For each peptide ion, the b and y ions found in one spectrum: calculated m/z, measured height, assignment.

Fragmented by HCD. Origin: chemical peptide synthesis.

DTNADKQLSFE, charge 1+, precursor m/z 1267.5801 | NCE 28
217.082 3.1 (b2)
295.129 1.6 (y2)
331.125 19.3 (b3)
382.161 1.4 (y3)
402.162 35.9 (b4)
495.245 1.3 (y4)
517.189 46.7 (b5)
623.304 6.7 (y5)
645.284 24.2 (b6)
751.398 32.7 (y6)
773.342 100.0 (b7)
866.425 15.4 (y7)
886.427 87.3 (b8)
937.463 9.0 (y8)
973.458 31.7 (b9)
1051.505 6.4 (y9)
1120.527 23.9 (b10)
1152.553 12.7 (y10)

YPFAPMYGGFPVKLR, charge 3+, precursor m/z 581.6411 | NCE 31
175.119 9.1 (y1)
261.123 13.5 (b2)
288.203 3.8 (y2)
306.713 42.7 (y5++)
380.247 3.4 (y6++)
408.192 7.4 (b3)
408.758 1.2 (y7++)
416.298 14.0 (y3)
437.269 6.4 (y8++)
479.229 10.7 (b4)
515.366 10.7 (y4)
518.801 13.8 (y9++)
576.282 3.9 (b5)
584.321 8.5 (y10++)
612.419 83.8 (y5)
632.847 100.0 (y11++)
668.366 47.3 (y12++)
707.322 14.8 (b6)
741.900 17.5 (y13++)
759.488 6.2 (y6)
790.426 7.7 (y14++)
816.509 10.4 (y7)
870.385 1.3 (b7)
873.531 36.6 (y8)
984.428 11.3 (b9)
1036.594 33.3 (y9)
1131.497 1.1 (b10)
1167.634 8.9 (y10)
1264.687 8.8 (y11)

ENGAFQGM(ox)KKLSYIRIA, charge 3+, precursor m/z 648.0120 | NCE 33
244.093 21.1 (b2)
301.114 16.2 (b3)
359.240 13.5 (y3)
472.324 14.0 (y4)
482.303 11.4 (y8++)
546.350 13.3 (y9++)
619.868 11.7 (y10++)
635.388 29.2 (y5)
712.408 39.9 (y12++)
722.420 100.0 (y6)
785.942 84.1 (y13++)
821.461 30.3 (y14++)
835.504 74.3 (y7)
849.972 55.8 (y15++)
906.993 8.2 (y16++)
963.599 36.1 (y8)
1295.750 8.1 (y11)

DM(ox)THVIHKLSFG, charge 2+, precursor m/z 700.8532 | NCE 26
223.108 32.2 (y2)
263.070 20.2 (b2)
310.140 21.7 (y3)
423.224 13.4 (y4)
489.745 43.8 (b8++)
501.176 24.4 (b4)
519.298 19.6 (y9++)
546.287 95.6 (b9++)
551.319 35.1 (y5)
569.822 18.0 (y10++)
589.803 79.1 (b10++)
600.245 44.5 (b5)
663.337 100.0 (b11++)
688.378 41.9 (y6)
713.329 31.7 (b6)
801.462 42.2 (y7)
850.388 29.7 (b7)
900.530 20.1 (y8)
978.483 14.5 (b8)

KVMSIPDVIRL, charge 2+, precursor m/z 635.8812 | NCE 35
132.102 1.1 (y1)
228.171 14.5 (b2)
280.167 0.8 (b5++)
288.203 3.5 (y2)
356.721 4.3 (y6++)
359.211 8.7 (b3)
401.287 3.5 (y3)
446.243 4.1 (b4)
500.355 33.6 (y4)
559.327 11.4 (b5)
570.334 1.1 (b10++)
615.382 3.0 (y5)
712.435 100.0 (y6)
771.407 1.2 (b7)
825.519 11.8 (y7)
870.475 0.7 (b8)
912.551 34.9 (y8)
1043.592 79.0 (y9)
1142.660 25.9 (y10)

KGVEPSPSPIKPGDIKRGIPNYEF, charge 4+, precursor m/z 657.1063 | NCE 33
166.086 100.0 (y1)
186.124 3.3 (b2)
256.147 0.7 (b5++)
285.192 8.4 (b3)
295.129 6.0 (y2)
299.663 2.3 (b6++)
348.190 1.8 (b7++)
391.706 5.1 (b8++)
414.235 32.0 (b4)
440.232 4.1 (b9++)
458.192 1.8 (y3)
496.774 1.0 (b10++)
511.287 4.3 (b5)
560.822 0.7 (b11++)
562.298 0.6 (y9++)
598.320 34.7 (b6)
609.348 5.9 (b12++)
615.340 2.4 (y16+++)
615.351 2.4 (b18+++)
618.840 2.8 (y10++)
653.046 12.1 (b19+++)
669.288 4.7 (y5)
685.397 3.0 (b20+++)
695.372 13.2 (b7)
723.411 54.7 (b21+++)
753.391 5.1 (y13++)
777.766 19.6 (b22+++)
782.404 24.6 (b8)
817.438 3.1 (y14++)
820.780 10.9 (b23+++)
879.457 1.5 (b9)
922.507 3.3 (y16++)
922.523 3.3 (b18++)
979.065 3.4 (b19++)
992.541 27.9 (b10)
1014.549 1.2 (y18++)
1084.613 4.0 (b21++)
1120.636 8.9 (b11)

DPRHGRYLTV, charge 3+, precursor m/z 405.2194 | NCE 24
118.086 81.7 (y1)
219.134 36.6 (y2)
253.627 8.9 (b4++)
360.188 23.7 (b6++)
498.262 55.7 (b8++)
501.286 5.6 (y8++)
548.786 100.0 (b9++)
708.404 9.8 (y6)

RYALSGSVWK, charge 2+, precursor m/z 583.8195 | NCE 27
147.113 36.5 (y1)
320.172 0.9 (b2)
333.192 58.8 (y2)
368.193 2.0 (b7++)
391.209 1.1 (b3)
417.727 1.0 (b8++)
432.261 3.2 (y3)
504.293 4.2 (b4)
510.767 5.9 (b9++)
519.293 2.1 (y4)
576.314 4.5 (y5)
591.325 2.9 (b5)
648.346 2.7 (b6)
663.346 3.2 (y6)
735.378 16.3 (b7)
776.430 2.0 (y7)
834.447 100.0 (b8)
847.467 1.7 (y8)
1010.531 5.2 (y9)
1020.526 43.6 (b9)